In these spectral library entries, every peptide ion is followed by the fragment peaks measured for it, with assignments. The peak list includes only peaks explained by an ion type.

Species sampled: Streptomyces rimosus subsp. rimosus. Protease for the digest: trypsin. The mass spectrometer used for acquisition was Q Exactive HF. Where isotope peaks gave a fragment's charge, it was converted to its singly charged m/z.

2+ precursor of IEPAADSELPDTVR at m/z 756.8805
1381.651|1 [y13-H2O]
1270.631|100 [y12]
1252.619|11 [y12-H2O]
1173.577|32 [y11]
1102.540|61 [y10]
1084.529|3 [y10-H2O]
1031.502|44 [y9]
1013.487|3 [y9-H2O]
916.475|43 [y8]
898.463|2 [y8-H2O]
829.443|16 [y7]
700.401|28 [y6]
684.321|8 [b7]
666.311|3 [b7-H2O]
656.328|3 [a7]
587.317|54 [y5]
571.236|8 [internal PAADSE]
570.290|3 [y5-NH3]
490.262|2 [y4]
482.262|1 [b5]
442.195|3 [internal PAADS]
375.236|16 [y3]
355.162|29 [internal PAAD]
340.186|2 [b3]
274.187|1 [y2]
258.109|2 [internal AAD]
243.135|16 [b2]
240.135|20 [internal PAA]
215.140|21 [a2]
175.120|9 [y1]
169.098|43 [internal PA]
143.082|1 [internal AA]
141.103|28 [internal PA-CO]
115.087|1 [internal AA-CO]
ID confidence: firm

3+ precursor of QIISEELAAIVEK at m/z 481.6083
700.353|46 [b6]
682.341|49 [b6-H2O]
630.386|100 [y6]
571.308|12 [b5]
559.348|88 [y5]
553.302|37 [b5-H2O]
488.310|42 [y4]
459.209|16 [internal ISEE]
375.225|80 [y3]
355.237|31 [b3]
346.126|15 [internal SEE]
338.207|22 [b3-NH3]
337.224|16 [b3-H2O]
284.197|16 [internal AIV]
276.157|62 [y2]
258.146|48 [y2-H2O]
256.166|47 [internal LAA]
242.151|43 [b2]
224.140|18 [b2-H2O]
214.155|39 [a2]
147.113|60 [y1]
130.087|26 [y1-NH3]
129.103|42 [y1-H2O]
102.056|73 [imm. E]
101.072|18 [a1]
ID confidence: firm

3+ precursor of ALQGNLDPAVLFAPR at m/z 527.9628
870.533|29 [y8]
712.366|12 [b7]
702.439|28 [y6]
603.366|68 [y5]
490.280|100 [y4]
343.208|27 [y3]
255.148|30 [y2-NH3]
237.134|20 [y4-NH3^2+]
185.129|30 [b2]
175.120|75 [y1]
158.092|13 [y1-NH3]
157.134|38 [a2]
120.081|70 [imm. F]
ID confidence: firm